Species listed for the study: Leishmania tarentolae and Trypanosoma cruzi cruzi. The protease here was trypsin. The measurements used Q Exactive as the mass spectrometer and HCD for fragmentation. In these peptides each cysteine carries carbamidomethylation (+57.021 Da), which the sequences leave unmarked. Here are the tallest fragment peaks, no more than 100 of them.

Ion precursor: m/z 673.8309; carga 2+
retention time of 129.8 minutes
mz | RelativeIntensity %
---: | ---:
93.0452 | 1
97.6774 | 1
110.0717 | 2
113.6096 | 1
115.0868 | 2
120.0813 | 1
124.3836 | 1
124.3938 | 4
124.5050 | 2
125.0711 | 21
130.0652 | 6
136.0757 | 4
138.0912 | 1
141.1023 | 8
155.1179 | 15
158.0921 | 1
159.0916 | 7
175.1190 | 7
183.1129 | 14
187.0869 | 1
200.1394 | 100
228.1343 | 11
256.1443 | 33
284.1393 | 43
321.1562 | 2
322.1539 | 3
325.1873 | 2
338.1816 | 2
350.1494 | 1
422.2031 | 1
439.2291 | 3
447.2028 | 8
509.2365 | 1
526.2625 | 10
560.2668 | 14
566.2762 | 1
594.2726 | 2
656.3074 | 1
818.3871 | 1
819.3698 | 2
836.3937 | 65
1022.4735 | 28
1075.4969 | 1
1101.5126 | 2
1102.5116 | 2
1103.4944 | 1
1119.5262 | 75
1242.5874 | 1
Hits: {"NIPWYFSTYR": "99%"}
Formula: C66H87N15O16; Matched intensity: 83%; Order not fixed by the main ion series: N1-I2, Y5-F6
Peak assignments: {"a2": 200.14, "y8": 1119.53, "y6": 836.39, "int PW": 284.14, "int PW-CO": 256.14, "y7": 1022.47, "y8++": 560.27, "b2": 228.13, "y4": 526.26, "int PWY": 447.20, "immonium W": 159.09, "y1": 175.12, "immonium Y": 136.08, "y3": 439.23, "int WY-CO": 322.15, "int PWYF": 594.27, "b3": 325.19, "y2": 338.18, "y2-NH3": 321.16, "y6-NH3": 819.37, "y8-H2O": 1101.51, "immonium F": 120.08, "int WY": 350.15, "y3-NH3": 422.20, "y1-NH3": 158.09, "y6-H2O": 818.39, "y4-NH3": 509.24}